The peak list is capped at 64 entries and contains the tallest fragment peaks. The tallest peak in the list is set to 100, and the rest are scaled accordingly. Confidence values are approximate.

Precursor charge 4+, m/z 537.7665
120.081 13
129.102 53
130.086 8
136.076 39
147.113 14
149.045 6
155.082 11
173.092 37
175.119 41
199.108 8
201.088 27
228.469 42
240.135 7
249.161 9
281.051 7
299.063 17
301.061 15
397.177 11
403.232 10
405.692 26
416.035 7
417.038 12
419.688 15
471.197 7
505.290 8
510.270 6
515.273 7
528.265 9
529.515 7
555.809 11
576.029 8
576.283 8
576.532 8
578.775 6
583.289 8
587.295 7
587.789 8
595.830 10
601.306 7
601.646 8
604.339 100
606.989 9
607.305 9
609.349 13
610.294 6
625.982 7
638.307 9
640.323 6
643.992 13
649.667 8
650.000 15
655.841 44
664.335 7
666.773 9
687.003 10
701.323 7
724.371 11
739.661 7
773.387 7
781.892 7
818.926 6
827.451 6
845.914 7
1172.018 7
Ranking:
- AEEKENHCPTMLRPLSHR: 0.99
Modifications: none
Molecular formula: C89H146N30O28S2
Precursor error: +0.2 ppm
Protein match: Kinesin-like protein KIF22 (KIF22, Q14807)
Location: 501-518
Residues whose order the peaks leave open: A1-E2, E5-N6, M11-R13, P14-H17
Annotated peaks:
173.092: a(2)
175.119: y(1)
199.108: int(PT)
201.088: b(2)
403.232: y(10)^3
419.688: b(7)^2
471.197: b(8)^2
505.290: y(8)^2
555.809: y(9)^2
595.830: y(10)-NH3^2
604.339: y(10)^2
606.989: y(15)^3
609.349: y(5)
650.000: y(16)^3
655.841: y(11)^2
701.323: b(6)
724.371: y(12)^2
845.914: y(14)^2

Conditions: The sample under study is from Homo sapiens. Experimental condition: strain: HEK-293T; material: nuclear extract; extract: mNeonGreen-Trap immunoprecipitation. Digestion: trypsin. For these measurements the instrument was Orbitrap Exploris 480 and fragmentation was done by HCD.